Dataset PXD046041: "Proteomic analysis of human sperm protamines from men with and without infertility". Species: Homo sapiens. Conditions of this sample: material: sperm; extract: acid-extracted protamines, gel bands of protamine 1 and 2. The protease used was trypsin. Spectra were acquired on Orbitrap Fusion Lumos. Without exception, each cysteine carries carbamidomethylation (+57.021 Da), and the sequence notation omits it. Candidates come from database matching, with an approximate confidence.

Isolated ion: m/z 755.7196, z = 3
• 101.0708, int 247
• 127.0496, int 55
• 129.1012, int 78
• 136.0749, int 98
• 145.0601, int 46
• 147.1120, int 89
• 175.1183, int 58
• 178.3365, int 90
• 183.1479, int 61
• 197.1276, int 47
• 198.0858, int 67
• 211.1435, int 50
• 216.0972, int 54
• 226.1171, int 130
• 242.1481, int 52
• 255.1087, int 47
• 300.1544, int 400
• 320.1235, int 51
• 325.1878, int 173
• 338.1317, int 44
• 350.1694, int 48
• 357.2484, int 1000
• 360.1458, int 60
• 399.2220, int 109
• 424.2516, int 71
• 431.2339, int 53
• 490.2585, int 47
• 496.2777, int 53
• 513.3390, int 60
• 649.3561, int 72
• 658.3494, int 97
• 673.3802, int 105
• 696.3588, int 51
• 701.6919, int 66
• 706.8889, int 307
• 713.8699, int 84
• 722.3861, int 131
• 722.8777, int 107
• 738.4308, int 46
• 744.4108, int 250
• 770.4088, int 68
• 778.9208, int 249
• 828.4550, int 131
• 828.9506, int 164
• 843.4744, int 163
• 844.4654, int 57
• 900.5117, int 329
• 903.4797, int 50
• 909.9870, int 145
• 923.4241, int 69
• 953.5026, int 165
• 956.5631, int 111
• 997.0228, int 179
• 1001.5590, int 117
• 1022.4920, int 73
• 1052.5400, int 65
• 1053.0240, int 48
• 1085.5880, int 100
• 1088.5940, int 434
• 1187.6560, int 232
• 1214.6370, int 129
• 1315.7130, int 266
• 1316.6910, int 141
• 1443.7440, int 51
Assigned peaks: y_1 +R = 175.1183, y_3 +QQ = 431.2339, y_5 +NK = 673.3802, y_6 +A = 744.4108, y_7 +V = 843.4744, y_8 +L = 956.5631, y_9 +E = 1085.5880, y_10 +E = 1214.6370, y_11 +T = 1315.7130, y_11^2+ = 658.3494, y_12 +Q = 1443.7440, y_12^2+ = 722.3861, y_13^2+ +L = 778.9208, y_14^2+ +V = 828.4550, y_15^2+ +Y = 909.9870, y_16^2+ +S = 953.5026, y_17^2+ +S = 997.0228, b_2 +GS = 145.0601, b_4 +QS = 360.1458, y_11-H2O^2+ = 649.3561, y_12-NH3^2+ = 713.8699, y_13-NH3^2+ = 770.4088, y_18-NH3^2+ = 1052.5400, b_2-H2O = 127.0496, b_3-H2O = 255.1087, SSY-H2O internal = 320.1235, SSY internal = 338.1317, SYV internal = 350.1694, imm. Q = 101.0708, imm. Y = 136.0749, y_14^2+ iso1 = 828.9506
Assignment: GSQSSYVLQTEELVANKQQR (99%)
Modifications: none; Molecular formula: C95H157N29O35; Backbone bonds with an ion: 16 of 19; Protein: Semenogelin-1 (SEMG1, P04279); Protein's organism: Homo sapiens; Precursor neutral mass: 2264.137 Da; Stretches of unproven order: G1-S2, N16-K17